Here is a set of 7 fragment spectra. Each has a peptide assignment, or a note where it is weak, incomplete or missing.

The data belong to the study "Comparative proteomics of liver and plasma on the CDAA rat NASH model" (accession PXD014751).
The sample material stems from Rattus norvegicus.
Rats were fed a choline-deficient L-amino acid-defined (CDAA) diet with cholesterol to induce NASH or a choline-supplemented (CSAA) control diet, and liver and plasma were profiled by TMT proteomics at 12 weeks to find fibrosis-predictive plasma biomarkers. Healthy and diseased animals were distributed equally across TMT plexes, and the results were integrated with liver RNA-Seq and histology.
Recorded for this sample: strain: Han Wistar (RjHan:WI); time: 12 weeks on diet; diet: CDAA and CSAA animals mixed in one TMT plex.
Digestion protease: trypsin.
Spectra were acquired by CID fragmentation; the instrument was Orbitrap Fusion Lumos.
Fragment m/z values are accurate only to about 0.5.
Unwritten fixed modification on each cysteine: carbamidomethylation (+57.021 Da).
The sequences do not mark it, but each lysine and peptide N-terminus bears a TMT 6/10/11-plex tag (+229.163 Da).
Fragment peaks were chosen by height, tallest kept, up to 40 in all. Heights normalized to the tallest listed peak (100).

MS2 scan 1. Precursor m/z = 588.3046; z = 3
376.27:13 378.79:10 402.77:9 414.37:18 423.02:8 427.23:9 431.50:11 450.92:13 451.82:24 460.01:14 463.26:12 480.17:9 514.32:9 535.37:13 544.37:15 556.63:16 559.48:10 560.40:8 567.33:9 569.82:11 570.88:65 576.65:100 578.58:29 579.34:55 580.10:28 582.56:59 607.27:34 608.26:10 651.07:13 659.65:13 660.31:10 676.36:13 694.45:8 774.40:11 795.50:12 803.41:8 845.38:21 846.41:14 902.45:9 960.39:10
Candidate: ASGNAGSAGGQS(-h2o)GSSK
Assignment confidence: 80%
Other candidates: ASGNAGSAGGQSGS(-h2o)SK (5%)
Too few site-determining ions to place the modification firmly.
Fragment matches for the leading candidate:
376.27  y1+
463.26  y2+
676.36  y5+
402.77  y6++
460.01  y8++
567.33  y11++
660.31  y13++
774.40  b7+
845.38  b8+
902.45  b9+
451.82  b9++
480.17  b10++
544.37  b11++
694.45  b15++
427.23  b3-H2O+
414.37  b8-H2O++
535.37  b11-H2O++
569.82  b12-H2O++
607.27  y4+ or b13++
651.07  b14++ or y13-H2O++
582.56  precursor-H2O+++
846.41  b8+ isotope

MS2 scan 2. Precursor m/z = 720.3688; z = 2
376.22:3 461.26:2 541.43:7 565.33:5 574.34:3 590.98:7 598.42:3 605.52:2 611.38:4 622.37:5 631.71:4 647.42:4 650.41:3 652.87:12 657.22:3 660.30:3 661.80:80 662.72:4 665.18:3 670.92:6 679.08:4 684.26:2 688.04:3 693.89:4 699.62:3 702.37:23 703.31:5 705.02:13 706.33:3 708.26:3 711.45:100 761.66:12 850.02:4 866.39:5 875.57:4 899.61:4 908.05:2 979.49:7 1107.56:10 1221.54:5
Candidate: YWASELQNTV
Assignment confidence: 90%
Other candidates: none
Modifications: only the fixed ones
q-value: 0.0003
Peptide ends: one end was not made by the enzyme
Fragment matches:
461.26  y4+
574.34  y5+
650.41  b3+
866.39  b5+
979.49  b6+
1107.56  b7+
1221.54  b8+
622.37  a3+
711.45  precursor-H2O++

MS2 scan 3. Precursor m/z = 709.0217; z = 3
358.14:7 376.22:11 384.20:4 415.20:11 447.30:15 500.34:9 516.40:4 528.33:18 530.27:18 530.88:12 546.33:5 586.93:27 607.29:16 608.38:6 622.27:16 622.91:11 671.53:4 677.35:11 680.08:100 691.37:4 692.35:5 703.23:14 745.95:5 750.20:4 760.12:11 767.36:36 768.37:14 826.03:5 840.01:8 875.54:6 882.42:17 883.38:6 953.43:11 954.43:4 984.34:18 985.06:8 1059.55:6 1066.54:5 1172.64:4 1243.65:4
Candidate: LRD(-h2o)NYGELADCCAK
Assignment confidence: 70%
Other candidates: LRDNYGE(-h2o)LADCCAK (20%)
Too few site-determining ions to place the modification firmly.
Fragment matches for the leading candidate:
376.22  y1+
447.30  y2+
607.29  y3+
767.36  y4+
384.20  y4++
882.42  y5+
953.43  y6+
1066.54  y7+
1059.55  b7+
530.27  b7++
1172.64  b8+
586.93  b8++
1243.65  b9+
622.27  b9++
680.08  b10++
760.12  b11++
840.01  b12++
875.54  b13++
692.35  b4-H2O+
703.23  precursor-H2O+++
608.38  y3+ isotope
768.37  y4+ isotope
883.38  y5+ isotope
954.43  y6+ isotope

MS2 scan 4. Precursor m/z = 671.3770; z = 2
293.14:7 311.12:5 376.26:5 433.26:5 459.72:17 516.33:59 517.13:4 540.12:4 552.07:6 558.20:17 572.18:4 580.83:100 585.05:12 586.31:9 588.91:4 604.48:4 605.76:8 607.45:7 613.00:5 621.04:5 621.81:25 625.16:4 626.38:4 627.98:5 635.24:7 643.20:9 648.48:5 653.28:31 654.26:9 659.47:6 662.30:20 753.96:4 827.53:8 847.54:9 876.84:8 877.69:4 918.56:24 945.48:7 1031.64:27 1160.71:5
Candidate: VLLYEALEY
Assignment confidence: 85%
Other candidates: none
Modifications: only the fixed ones
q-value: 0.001
Peptide ends: one end was not made by the enzyme
Fragment matches:
311.12  y2+
847.54  b5+
918.56  b6+
1031.64  b7+
1160.71  b8+
293.14  y2-H2O+
662.30  precursor-H2O++

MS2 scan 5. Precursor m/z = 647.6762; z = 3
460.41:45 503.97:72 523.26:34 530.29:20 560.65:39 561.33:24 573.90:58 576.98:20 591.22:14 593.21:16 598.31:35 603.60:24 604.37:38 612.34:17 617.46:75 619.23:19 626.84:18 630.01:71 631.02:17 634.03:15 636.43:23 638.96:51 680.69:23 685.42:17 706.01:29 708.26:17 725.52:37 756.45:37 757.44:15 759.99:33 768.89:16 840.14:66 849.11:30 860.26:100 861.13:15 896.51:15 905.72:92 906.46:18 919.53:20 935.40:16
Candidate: GSVVLAYSGGLDTSCIL
Assignment confidence: 90%
Other candidates: none
Modifications: only the fixed ones
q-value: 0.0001
Peptide ends: one end was not made by the enzyme
Fragment matches:
593.21  y5+
708.26  y6+
935.40  y9+
685.42  b5+
756.45  b6+
919.53  b7+
503.97  b8++
560.65  b10++
617.46  b11++
725.52  b13++
768.89  b14++
849.11  b15++
905.72  b16++
759.99  b14-H2O++
840.14  b15-H2O++
896.51  b16-H2O++
757.44  b6+ isotope

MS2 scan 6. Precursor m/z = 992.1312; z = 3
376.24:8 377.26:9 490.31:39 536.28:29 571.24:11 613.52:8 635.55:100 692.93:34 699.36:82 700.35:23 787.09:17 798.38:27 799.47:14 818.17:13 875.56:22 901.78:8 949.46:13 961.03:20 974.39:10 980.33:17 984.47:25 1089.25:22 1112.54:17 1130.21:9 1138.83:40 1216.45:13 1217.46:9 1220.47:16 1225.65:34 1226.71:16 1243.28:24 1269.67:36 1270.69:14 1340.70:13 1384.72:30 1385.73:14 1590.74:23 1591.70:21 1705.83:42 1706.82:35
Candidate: FLPCN(deam)SYIDSYDPSTGEVYCK
Assignment confidence: 95%
Other candidates: none
Modifications: deamidation on N5
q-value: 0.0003
Fragment matches:
376.24  y1+
536.28  y2+
699.36  y3+
798.38  y4+
984.47  y6+
1269.67  y9+
635.55  y9++
1384.72  y10+
692.93  y10++
818.17  y12++
875.56  y13++
1243.28  y19++
377.26  b1+
490.31  b2+
949.46  b6+
1112.54  b7+
1225.65  b8+
613.52  b8++
1340.70  b9+
1590.74  b11+
1705.83  b12+
901.78  b13++
1089.25  b17++
1138.83  b18++
1220.47  b19++
787.09  b11-H2O++
700.35  y3+ isotope
799.47  y4+ isotope
1226.71  b8+ isotope
1270.69  y9+ isotope
1385.73  y10+ isotope
1591.70  b11+ isotope
1706.82  b12+ isotope

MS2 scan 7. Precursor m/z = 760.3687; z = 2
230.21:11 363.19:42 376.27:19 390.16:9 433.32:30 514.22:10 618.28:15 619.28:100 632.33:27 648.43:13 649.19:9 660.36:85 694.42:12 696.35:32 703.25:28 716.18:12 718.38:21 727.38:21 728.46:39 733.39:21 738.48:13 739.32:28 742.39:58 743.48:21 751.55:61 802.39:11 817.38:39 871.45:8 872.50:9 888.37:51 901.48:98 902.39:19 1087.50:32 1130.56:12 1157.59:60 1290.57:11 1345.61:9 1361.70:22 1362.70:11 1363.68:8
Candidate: CNDVVAPGDSTR
Assignment confidence: 99%
Other candidates: none
Modifications: only the fixed ones
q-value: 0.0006
Peptide ends: one end was not made by the enzyme
Fragment matches:
363.19  y3+
632.33  y6+
703.25  y7+
802.39  y8+
901.48  y9+
1130.56  y11+
390.16  b1+
619.28  b3+
718.38  b4+
817.38  b5+
888.37  b6+
1157.59  b9+
1345.61  b11+
871.45  b6-NH3+
751.55  precursor-H2O++
902.39  y9+ isotope